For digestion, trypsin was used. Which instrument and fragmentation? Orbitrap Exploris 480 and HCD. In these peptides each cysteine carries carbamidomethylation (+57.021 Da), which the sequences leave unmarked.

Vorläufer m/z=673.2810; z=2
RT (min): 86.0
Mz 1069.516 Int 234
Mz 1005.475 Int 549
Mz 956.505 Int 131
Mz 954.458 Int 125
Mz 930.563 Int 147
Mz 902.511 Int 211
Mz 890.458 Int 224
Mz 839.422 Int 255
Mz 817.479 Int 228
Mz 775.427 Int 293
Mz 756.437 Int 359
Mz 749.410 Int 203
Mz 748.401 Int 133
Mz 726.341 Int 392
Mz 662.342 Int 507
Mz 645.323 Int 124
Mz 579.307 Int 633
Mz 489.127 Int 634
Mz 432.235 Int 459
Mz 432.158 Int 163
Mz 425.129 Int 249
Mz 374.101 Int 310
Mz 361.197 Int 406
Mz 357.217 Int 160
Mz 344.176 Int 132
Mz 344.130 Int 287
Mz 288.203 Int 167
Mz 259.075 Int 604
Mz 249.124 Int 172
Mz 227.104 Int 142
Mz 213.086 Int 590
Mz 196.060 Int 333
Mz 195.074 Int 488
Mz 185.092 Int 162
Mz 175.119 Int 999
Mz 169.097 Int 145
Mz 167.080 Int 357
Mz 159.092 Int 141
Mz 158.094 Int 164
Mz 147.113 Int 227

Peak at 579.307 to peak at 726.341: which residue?
A residue mass of 147.035, that of methionine (M) with oxidation, matches the observed gap of 147.034.

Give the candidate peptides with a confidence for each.
#1 EM(ox)DDLM(ox)FAWR 0.99

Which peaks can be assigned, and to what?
{"y1": 175.12, "y2": 361.20, "y3": 432.24, "y4": 579.31, "y5": 726.34, "y6": 839.42, "y7": 954.46, "y1-NH3": 158.09, "y2-NH3": 344.18, "y5-CH4SO": 662.34, "y6-CH4SO": 775.43, "y7-CH4SO": 890.46, "y8-CH4SO": 1005.48, "b2-CH4SO": 213.09, "b2-H2O": 259.08, "b3-H2O": 374.10, "b4-H2O": 489.13, "immonium W": 159.09}

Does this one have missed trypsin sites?
The peptide contains none.

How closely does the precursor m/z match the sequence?
m/z (calc) = 673.2812; error = -0.3 ppm.